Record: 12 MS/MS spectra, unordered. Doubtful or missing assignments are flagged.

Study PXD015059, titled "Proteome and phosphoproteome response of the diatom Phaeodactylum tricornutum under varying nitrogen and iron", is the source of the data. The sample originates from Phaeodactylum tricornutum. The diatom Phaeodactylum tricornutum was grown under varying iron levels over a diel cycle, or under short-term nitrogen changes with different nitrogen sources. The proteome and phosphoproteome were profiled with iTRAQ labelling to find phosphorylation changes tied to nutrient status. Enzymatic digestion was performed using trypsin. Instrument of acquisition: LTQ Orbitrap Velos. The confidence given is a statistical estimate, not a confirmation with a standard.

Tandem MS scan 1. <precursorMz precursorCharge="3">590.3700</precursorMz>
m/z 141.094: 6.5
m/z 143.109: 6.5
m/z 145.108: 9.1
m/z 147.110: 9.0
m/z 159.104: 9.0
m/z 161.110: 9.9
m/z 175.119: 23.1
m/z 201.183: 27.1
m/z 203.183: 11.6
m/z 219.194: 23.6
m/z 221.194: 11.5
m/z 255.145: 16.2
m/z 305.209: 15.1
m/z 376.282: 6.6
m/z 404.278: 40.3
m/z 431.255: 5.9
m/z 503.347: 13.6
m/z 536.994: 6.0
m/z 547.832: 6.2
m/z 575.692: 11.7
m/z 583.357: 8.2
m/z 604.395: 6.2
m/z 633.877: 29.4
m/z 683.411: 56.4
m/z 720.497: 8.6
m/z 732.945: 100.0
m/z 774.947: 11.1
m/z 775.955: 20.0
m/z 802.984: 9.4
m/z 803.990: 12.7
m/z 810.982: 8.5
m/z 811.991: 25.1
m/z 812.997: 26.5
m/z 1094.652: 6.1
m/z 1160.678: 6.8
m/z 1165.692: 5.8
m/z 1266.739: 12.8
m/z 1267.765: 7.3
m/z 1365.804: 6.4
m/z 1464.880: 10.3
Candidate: (itraq8)-VVTAC(cam)TLLK(itraq8)R [99%]
Explained peaks: [(175.119, "y1"), (305.209, "intact tag"), (376.282, "a1"), (404.278, "b1"), (503.347, "b2"), (547.832, "y6²⁺"), (583.357, "y7²⁺"), (604.395, "b3"), (633.877, "y8²⁺"), (683.411, "y9²⁺"), (720.497, "y3"), (1094.652, "y6"), (1165.692, "y7"), (1266.739, "y8"), (1365.804, "y9")]

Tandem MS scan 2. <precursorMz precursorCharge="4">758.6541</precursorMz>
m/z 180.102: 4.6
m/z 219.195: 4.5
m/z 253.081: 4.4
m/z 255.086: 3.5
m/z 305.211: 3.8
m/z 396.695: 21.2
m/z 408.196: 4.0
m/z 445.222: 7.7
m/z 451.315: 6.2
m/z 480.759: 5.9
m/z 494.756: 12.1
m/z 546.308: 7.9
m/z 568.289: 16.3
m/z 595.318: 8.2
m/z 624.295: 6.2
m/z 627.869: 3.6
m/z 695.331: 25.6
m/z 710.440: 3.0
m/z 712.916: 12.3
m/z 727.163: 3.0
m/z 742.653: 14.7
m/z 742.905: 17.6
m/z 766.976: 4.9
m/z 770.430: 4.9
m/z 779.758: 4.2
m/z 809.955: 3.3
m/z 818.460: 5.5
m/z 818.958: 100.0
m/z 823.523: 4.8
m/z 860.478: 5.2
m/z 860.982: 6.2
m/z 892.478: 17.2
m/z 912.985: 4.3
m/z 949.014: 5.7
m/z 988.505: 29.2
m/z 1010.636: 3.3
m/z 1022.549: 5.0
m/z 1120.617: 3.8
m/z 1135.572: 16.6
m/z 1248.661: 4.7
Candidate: (itraq8)-M(ox)GDAPPVFLM(ox)PDGLTYFHVK(itraq8)R [99%]
Explained peaks: [(305.211, "intact tag"), (408.196, "int. FLM(ox)"), (546.308, "y11³⁺"), (595.318, "y12³⁺"), (624.295, "b3"), (627.869, "y7²⁺"), (695.331, "b4"), (712.916, "y9²⁺"), (742.653, "precursor-CH4SO⁴⁺"), (742.905, "precursor-CH4SO⁴⁺ iso1"), (770.430, "y10²⁺"), (779.758, "y17³⁺"), (809.955, "y11-H2O²⁺"), (818.958, "y11²⁺"), (860.478, "y12-CH4SO²⁺"), (860.982, "y12-CH4SO²⁺ iso1"), (892.478, "y12²⁺"), (949.014, "y13²⁺"), (988.505, "b7"), (1022.549, "y14²⁺"), (1120.617, "y16²⁺"), (1135.572, "b8"), (1248.661, "b9")]

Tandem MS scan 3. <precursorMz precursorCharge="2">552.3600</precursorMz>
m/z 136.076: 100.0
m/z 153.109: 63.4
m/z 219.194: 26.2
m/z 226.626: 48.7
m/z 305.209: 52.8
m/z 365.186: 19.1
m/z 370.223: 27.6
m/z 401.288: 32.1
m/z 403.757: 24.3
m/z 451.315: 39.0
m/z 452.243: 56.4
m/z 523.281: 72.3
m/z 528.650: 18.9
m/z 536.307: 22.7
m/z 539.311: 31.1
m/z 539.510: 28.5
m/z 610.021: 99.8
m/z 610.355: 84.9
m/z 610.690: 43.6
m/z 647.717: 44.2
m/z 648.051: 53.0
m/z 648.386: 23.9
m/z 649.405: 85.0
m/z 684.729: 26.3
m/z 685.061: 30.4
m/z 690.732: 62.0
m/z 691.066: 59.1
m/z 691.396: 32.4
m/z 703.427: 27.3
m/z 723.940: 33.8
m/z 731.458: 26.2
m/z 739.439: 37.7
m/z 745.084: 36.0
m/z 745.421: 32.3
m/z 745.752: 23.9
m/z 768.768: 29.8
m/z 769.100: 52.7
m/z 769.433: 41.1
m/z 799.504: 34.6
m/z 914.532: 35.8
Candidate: (itraq8)-AVLDILR [55%]
Explained peaks: [(401.288, "y3"), (703.427, "b4")]

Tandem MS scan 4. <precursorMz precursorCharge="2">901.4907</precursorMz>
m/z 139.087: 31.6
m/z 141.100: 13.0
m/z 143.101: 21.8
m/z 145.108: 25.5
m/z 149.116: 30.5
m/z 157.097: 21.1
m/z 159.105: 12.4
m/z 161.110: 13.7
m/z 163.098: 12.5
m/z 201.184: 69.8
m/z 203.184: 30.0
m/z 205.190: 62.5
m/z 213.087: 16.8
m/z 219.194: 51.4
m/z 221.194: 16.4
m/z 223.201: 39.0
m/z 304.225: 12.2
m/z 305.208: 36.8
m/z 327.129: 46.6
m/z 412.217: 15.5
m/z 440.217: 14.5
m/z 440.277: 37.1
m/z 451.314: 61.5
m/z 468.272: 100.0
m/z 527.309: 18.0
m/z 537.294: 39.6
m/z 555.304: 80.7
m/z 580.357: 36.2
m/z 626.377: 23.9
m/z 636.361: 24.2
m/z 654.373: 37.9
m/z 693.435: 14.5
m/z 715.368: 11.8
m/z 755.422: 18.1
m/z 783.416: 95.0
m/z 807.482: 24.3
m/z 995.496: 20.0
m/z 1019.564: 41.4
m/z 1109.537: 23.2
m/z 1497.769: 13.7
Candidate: (itraq8)-YSVEPDNIEK(itraq8) [99%]
Explained peaks: [(213.087, "int. PD"), (305.208, "intact tag"), (327.129, "int. PDN"), (440.277, "a1"), (451.314, "y1"), (468.272, "b1"), (527.309, "a2"), (537.294, "b2-H2O"), (555.304, "b2"), (580.357, "y2"), (626.377, "a3"), (636.361, "b3-H2O"), (654.373, "b3"), (693.435, "y3"), (755.422, "a4"), (783.416, "b4"), (807.482, "y4"), (995.496, "b6"), (1019.564, "y6"), (1109.537, "b7")]

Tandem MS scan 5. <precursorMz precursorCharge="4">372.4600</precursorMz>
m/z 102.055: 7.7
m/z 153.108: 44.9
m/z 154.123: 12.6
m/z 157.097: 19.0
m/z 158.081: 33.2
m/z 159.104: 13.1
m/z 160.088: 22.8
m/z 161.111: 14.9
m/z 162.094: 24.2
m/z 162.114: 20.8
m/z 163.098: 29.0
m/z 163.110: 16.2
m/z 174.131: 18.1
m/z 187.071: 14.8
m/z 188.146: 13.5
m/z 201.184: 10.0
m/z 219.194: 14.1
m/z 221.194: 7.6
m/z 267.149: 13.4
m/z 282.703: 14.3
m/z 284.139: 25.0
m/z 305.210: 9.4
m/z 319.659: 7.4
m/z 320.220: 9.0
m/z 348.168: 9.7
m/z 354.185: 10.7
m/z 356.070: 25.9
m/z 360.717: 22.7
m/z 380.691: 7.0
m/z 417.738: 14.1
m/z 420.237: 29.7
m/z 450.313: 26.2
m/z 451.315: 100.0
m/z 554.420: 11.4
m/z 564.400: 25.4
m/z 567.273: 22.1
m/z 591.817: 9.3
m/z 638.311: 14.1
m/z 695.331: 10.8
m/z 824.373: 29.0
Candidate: (itraq8)-DM(ox)AGEVLK(itraq8) [90%]
Explained peaks: [(102.055, "imm E"), (282.703, "y2²⁺"), (305.210, "intact tag"), (420.237, "b1"), (451.315, "y1"), (564.400, "y2"), (567.273, "b2"), (638.311, "b3"), (695.331, "b4"), (824.373, "b5")]

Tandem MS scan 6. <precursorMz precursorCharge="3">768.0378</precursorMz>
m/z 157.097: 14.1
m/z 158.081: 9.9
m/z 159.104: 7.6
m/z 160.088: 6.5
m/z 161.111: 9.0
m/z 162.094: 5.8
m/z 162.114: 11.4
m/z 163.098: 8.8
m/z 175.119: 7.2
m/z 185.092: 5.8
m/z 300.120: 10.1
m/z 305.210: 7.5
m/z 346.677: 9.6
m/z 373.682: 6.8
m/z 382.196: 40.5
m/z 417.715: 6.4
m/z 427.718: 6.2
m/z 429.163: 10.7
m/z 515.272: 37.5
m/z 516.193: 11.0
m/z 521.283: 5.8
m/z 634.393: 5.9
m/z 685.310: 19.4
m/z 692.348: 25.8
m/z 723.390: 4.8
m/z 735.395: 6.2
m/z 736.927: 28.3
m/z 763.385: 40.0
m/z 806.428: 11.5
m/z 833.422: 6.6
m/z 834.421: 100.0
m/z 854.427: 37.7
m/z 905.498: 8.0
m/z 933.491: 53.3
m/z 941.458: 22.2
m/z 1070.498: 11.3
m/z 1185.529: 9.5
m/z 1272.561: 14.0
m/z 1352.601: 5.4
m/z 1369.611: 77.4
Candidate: (itraq8)-SEGNAAVPSDESPNQPGWR [99%]
Explained peaks: [(157.097, "int. PS-CO"), (175.119, "y1"), (185.092, "int. PS"), (300.120, "int. PSD"), (305.210, "intact tag"), (427.718, "y7²⁺"), (429.163, "int. PSDE"), (515.272, "y4"), (516.193, "int. PSDES"), (521.283, "b2"), (685.310, "y12²⁺"), (692.348, "b4"), (735.395, "a5"), (763.385, "b5"), (806.428, "a6"), (834.421, "b6"), (854.427, "y7"), (905.498, "a7"), (933.491, "b7"), (941.458, "y8"), (1070.498, "y9"), (1185.529, "y10"), (1272.561, "y11"), (1369.611, "y12")]

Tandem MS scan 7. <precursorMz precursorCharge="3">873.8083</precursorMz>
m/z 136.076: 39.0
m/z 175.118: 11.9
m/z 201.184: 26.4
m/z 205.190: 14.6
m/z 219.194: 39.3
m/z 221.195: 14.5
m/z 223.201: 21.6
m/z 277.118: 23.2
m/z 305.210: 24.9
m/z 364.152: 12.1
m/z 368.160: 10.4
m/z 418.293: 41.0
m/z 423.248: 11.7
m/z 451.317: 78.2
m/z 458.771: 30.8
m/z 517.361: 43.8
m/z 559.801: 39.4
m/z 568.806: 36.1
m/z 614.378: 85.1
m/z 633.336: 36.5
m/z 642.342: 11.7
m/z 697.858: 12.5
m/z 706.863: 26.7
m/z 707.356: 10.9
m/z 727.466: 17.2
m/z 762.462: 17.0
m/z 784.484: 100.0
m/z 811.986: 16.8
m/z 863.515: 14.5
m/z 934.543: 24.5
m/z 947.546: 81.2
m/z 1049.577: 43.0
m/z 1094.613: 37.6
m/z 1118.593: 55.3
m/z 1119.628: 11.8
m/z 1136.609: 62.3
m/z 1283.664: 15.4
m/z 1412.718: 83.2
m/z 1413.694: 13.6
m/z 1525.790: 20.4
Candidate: (itraq8)-LVGSTTADSFELFYGLYK(itraq8) [99%]
Explained peaks: [(136.076, "imm Y"), (277.118, "int. FE"), (305.210, "intact tag"), (368.160, "int. FYG"), (418.293, "b1"), (451.317, "y1"), (517.361, "b2"), (614.378, "y2"), (727.466, "y3"), (762.462, "b5"), (784.484, "y4"), (863.515, "b6"), (934.543, "b7"), (947.546, "y5"), (1049.577, "b8"), (1094.613, "y6"), (1118.593, "b9-H2O"), (1136.609, "b9"), (1283.664, "b10"), (1412.718, "b11"), (1525.790, "b12")]

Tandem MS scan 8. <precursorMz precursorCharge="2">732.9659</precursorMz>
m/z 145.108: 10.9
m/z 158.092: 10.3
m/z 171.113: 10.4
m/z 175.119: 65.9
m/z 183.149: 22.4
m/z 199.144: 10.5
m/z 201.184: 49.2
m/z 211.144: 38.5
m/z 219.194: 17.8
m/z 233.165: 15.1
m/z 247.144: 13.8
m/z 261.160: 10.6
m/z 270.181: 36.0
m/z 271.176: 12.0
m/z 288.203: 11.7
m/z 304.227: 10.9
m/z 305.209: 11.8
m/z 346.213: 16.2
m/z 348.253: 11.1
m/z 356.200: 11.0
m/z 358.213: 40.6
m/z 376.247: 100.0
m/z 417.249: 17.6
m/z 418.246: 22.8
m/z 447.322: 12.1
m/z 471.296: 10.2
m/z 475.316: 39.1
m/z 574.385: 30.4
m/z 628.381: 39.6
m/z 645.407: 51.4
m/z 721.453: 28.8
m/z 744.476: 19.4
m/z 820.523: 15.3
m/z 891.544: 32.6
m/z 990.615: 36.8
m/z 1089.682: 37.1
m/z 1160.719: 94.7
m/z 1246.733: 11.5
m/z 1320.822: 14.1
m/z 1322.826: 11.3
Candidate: (itraq8)-AVVFVPLFLR [99%]
Explained peaks: [(158.092, "y1-NH3"), (175.119, "y1"), (183.149, "int. PL-CO"), (199.144, "int. VV"), (211.144, "int. PL"), (233.165, "int. LF-CO"), (247.144, "int. VF"), (261.160, "int. LF"), (271.176, "y2-NH3"), (288.203, "y2"), (346.213, "int. VVF"), (348.253, "a1"), (358.213, "int. PLF"), (376.247, "b1"), (418.246, "y3-NH3"), (447.322, "a2"), (471.296, "int. PLFL"), (475.316, "b2"), (574.385, "b3"), (628.381, "y5-NH3"), (645.407, "y5"), (721.453, "b4"), (744.476, "y6"), (820.523, "b5"), (891.544, "y7"), (990.615, "y8"), (1089.682, "y9")]

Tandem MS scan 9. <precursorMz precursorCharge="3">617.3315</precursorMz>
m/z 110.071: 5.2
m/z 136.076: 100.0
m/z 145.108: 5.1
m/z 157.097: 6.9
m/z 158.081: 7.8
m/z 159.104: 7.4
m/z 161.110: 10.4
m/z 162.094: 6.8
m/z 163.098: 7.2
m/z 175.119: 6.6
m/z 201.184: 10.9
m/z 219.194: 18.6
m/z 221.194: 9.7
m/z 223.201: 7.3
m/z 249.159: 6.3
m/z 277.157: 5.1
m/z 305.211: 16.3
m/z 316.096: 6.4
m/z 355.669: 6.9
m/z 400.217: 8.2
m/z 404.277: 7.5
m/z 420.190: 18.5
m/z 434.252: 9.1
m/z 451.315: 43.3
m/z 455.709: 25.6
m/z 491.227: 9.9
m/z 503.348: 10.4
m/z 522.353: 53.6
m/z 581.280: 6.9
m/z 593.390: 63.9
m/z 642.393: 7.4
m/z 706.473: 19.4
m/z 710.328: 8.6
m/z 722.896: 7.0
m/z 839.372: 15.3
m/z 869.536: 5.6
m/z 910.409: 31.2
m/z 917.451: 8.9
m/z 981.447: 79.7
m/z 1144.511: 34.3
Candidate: (itraq8)-EM(ox)EEAAYLAAK(itraq8) [99%]
Explained peaks: [(136.076, "imm Y"), (305.211, "intact tag"), (434.252, "b1"), (451.315, "y1"), (522.353, "y2"), (593.390, "y3"), (706.473, "y4"), (710.328, "b3"), (839.372, "b4"), (869.536, "y5"), (910.409, "b5"), (917.451, "b6-CH4SO"), (981.447, "b6"), (1144.511, "b7")]

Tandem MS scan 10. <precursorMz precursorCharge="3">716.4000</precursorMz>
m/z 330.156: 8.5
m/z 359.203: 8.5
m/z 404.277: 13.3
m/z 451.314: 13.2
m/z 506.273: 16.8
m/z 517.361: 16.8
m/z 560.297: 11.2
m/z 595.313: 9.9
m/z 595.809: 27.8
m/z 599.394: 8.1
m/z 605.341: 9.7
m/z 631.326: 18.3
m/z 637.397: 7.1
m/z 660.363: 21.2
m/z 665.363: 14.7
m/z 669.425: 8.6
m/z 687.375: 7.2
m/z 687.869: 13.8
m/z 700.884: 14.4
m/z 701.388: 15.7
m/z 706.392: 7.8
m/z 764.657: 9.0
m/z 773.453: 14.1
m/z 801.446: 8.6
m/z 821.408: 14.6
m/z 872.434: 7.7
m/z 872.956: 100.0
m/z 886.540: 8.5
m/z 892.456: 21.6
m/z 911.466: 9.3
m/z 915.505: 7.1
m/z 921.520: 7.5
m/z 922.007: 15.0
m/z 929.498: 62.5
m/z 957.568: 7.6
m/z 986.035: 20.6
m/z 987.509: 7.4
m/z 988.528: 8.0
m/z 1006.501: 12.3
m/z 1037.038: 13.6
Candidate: (itraq8)-ESIDQEIAALISTIPSR [90%]
Explained peaks: [(359.203, "y3"), (660.363, "y6"), (773.453, "y7"), (886.540, "y8"), (957.568, "y9"), (1006.501, "b6")]

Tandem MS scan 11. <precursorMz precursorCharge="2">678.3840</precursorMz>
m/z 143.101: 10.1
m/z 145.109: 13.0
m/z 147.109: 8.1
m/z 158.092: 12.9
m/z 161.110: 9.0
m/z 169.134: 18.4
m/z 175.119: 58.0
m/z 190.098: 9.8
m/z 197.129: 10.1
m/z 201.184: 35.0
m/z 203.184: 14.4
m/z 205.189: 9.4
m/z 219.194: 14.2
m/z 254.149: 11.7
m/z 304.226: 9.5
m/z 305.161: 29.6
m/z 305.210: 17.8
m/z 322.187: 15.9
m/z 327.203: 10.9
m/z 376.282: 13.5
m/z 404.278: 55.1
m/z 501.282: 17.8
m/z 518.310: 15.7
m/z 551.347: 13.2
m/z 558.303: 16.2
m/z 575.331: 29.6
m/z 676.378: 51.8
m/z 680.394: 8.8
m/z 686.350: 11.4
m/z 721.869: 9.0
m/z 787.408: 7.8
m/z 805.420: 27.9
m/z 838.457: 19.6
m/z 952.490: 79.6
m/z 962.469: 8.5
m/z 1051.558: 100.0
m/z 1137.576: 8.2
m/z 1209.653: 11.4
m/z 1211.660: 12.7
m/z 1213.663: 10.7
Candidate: (itraq8)-VFETGPVFR [99%]
Explained peaks: [(158.092, "y1-NH3"), (169.134, "int. PV-CO"), (175.119, "y1"), (197.129, "int. PV"), (254.149, "int. GPV"), (305.161, "y2-NH3"), (305.210, "intact tag"), (322.187, "y2"), (376.282, "a1"), (404.278, "b1"), (501.282, "y4-NH3"), (518.310, "y4"), (551.347, "b2"), (558.303, "y5-NH3"), (575.331, "y5"), (676.378, "y6"), (680.394, "b3"), (787.408, "y7-H2O"), (805.420, "y7"), (838.457, "b5"), (952.490, "y8")]

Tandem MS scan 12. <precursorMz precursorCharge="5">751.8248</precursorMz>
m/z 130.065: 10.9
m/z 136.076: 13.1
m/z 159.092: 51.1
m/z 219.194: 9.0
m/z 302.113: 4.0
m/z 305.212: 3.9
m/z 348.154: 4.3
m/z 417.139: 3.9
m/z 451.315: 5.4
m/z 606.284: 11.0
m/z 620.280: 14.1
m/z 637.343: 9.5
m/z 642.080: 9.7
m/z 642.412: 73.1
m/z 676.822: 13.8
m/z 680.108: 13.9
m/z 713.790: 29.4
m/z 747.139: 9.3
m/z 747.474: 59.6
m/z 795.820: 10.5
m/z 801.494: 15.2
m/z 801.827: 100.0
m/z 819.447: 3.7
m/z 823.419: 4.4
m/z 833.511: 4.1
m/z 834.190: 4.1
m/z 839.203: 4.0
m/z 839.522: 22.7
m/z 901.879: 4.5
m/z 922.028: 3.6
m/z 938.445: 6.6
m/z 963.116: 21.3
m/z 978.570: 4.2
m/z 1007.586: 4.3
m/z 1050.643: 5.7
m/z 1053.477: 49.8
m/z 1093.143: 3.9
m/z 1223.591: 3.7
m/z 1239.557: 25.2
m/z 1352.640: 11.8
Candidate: (itraq8)-SGTSWDDWLYTTLPNLK(itraq8)VEGK(itraq8)K(itraq8) [99%]
Explained peaks: [(136.076, "imm Y"), (159.092, "imm W"), (302.113, "int. WD"), (305.212, "intact tag"), (417.139, "int. WDD"), (451.315, "y1"), (637.343, "b4"), (642.412, "y9³⁺"), (680.108, "y10³⁺"), (713.790, "y11³⁺"), (747.474, "y12³⁺"), (801.827, "y13³⁺"), (823.419, "b5"), (839.522, "y14³⁺"), (938.445, "b6"), (963.116, "y9²⁺"), (1053.477, "b7"), (1239.557, "b8"), (1352.640, "b9")]